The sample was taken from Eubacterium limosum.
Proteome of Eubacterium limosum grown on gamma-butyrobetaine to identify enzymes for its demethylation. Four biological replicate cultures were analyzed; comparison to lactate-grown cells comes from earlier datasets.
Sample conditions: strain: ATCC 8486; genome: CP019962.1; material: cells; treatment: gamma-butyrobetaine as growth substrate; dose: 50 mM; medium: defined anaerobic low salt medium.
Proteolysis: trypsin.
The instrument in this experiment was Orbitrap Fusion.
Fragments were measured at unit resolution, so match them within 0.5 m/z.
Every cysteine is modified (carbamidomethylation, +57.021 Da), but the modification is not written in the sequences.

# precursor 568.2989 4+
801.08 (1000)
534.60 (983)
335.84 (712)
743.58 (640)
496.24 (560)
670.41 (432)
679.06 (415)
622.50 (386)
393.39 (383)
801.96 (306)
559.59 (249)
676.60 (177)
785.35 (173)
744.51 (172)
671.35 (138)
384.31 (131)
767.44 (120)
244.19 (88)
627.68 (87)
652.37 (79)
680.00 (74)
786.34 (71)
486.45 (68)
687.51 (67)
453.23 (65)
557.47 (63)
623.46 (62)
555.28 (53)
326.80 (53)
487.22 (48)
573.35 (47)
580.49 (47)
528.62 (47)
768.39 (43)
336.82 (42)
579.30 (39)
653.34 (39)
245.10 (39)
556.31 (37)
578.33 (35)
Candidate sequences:
1) NLLHISHEGLELEDPSLEPK - 0.90
PTMs: none | Theoretical neutral mass: 2269.1590 Da | Matched intensity: 78% | Protein match: Argininosuccinate synthase (argG, A0A1H0N1J3) | Neutral mass: 2269.166 Da
Assignments: {"244.19": "y2+", "486.45": "y4+", "670.41": "y6+", "335.84": "y6++", "785.35": "y7+", "393.39": "y7++", "622.50": "b11++", "679.06": "b12++", "743.58": "b13++", "496.24": "b13+++", "801.08": "b14++", "534.60": "b14+++", "676.60": "b18+++", "652.37": "y6-H2O+", "767.44": "y7-H2O+", "671.35": "y6+ iso1", "786.34": "y7+ iso1"}